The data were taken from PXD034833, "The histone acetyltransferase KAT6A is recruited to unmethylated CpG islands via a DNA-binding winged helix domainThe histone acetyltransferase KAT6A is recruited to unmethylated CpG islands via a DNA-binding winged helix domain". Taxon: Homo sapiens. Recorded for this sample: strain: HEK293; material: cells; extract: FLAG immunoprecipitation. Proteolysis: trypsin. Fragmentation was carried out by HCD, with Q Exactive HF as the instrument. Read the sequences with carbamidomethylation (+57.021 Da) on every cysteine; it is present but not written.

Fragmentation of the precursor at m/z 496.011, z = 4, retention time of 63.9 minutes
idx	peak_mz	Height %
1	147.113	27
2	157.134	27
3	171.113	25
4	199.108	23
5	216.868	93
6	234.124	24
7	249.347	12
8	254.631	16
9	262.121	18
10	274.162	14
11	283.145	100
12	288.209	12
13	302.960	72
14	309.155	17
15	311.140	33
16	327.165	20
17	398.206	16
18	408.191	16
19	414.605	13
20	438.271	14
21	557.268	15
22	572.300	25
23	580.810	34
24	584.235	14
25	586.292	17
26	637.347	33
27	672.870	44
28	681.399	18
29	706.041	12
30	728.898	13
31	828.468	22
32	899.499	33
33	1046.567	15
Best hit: YFPTQALNFAFKDKYK
Est. probability: 99%
PTMs: none
Calculated monoisotopic mass: 1980.0145 Da
Bond coverage: 11 of 15
Neutral mass: 1980.015 Da
Peak annotations: y1 (147.113); internal PT-CO (171.113); internal PT (199.108); internal NF-CO (234.124); internal NF (262.121); a2 (283.145); internal PTQ-H2O (309.155); b2 (311.140); internal PTQ (327.165); internal PTQA (398.206); b3 (408.191); y3 (438.271); y9-NH3++ (572.300); y9++ (580.810); y10++ (637.347); y11++ (672.870); y5 (681.399); y6 (828.468); y7 (899.499); y8 (1046.567)